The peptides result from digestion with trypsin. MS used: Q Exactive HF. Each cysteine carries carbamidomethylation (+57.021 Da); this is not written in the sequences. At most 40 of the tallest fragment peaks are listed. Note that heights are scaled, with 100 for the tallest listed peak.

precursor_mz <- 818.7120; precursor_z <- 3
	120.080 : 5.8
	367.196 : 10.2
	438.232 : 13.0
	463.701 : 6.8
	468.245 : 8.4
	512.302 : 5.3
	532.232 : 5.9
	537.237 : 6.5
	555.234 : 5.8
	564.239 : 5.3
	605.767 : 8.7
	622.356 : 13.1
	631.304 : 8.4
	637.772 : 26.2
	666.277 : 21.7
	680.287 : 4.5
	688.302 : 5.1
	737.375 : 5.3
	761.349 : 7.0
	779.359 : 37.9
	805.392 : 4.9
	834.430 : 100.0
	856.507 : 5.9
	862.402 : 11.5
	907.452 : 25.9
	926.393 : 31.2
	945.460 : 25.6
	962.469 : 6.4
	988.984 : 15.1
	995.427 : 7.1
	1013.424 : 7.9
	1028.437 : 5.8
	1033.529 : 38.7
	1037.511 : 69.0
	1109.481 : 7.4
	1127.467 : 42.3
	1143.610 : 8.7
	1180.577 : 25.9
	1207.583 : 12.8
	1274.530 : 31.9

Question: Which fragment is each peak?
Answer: 367.196 -> y3 +YGK; 438.232 -> y4 +A; 622.356 -> y6 +AL; 737.375 -> y7 +D; 834.430 -> y8 +P; 1033.529 -> y10 +AQ; 1180.577 -> y11 +F; 537.237 -> b5; 666.277 -> b6 +E; 779.359 -> b7 +L; 926.393 -> b8 +M(+15.99); 463.701 -> b8^2; 1013.424 -> b9 +S; 1127.467 -> b10 +N; 564.239 -> b10^2; 1274.530 -> b11 +F; 637.772 -> b11^2; 945.460 -> y9-NH3; 761.349 -> b7-H2O; 862.402 -> b8-CH4SO; 995.427 -> b9-H2O; 555.234 -> b10-H2O^2; 631.304 -> PDALAY internal; 120.080 -> Imm-F

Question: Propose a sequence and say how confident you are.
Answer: VANHDELM(+15.99)SNFFAQPDALAYGK
Probability correct: 99%
Alternatives: none found